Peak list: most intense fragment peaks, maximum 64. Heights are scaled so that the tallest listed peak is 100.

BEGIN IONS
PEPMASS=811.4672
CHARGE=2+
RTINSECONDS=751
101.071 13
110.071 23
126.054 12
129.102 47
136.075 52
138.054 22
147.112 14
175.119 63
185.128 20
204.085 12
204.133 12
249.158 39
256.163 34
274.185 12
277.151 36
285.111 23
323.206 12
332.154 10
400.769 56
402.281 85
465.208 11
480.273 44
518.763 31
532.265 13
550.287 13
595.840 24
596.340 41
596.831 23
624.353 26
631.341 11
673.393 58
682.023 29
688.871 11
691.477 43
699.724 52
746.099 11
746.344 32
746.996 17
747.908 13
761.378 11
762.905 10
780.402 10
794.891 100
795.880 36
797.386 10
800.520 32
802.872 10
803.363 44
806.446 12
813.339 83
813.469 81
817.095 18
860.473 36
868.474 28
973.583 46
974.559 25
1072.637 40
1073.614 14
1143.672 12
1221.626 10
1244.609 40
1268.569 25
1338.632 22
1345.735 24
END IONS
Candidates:
#1 YLTTAVITNKDVRK [90%]
Modified residues: none
Explained intensity: 27%
Backbone bonds with an ion: 7 of 13
Protein match: Eukaryotic translation initiation factor 3 subunit E (EIF3E, P60228)
Species: Homo sapiens
Measured neutral mass: 1620.920 Da
What each peak is:
129.102 y1-H2O
136.075 immonium Y
147.112 y1
249.158 a2
277.151 b2
402.281 y3
532.265 b5-H2O
550.287 b5
631.341 b6-H2O
673.393 y12(2+)
860.473 y7
973.583 y8
1072.637 y9
1143.672 y10

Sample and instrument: Derived from Homo sapiens. Protease for the digest: trypsin. Fragmentation = HCD.